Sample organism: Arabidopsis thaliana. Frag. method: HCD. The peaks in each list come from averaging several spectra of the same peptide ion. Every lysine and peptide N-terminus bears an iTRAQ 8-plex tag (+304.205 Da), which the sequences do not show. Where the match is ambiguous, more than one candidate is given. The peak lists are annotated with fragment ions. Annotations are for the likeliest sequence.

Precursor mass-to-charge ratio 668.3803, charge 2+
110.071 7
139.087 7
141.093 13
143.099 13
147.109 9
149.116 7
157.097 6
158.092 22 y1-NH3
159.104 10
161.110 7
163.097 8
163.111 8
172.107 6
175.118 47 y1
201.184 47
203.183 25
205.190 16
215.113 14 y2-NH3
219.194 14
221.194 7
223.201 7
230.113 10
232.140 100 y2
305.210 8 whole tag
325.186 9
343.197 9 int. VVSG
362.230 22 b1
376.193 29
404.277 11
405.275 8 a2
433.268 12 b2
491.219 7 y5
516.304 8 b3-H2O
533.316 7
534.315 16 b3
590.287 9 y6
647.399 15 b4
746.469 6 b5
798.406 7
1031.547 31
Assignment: GATLVVSGDGR
Conf.: confident, 99%
Lower-ranked matches: none close
Elemental formula: C49[13C]7H98N17[15N]O19
Share of listed intensity explained: 48%
Stretches of unproven order: S7-D9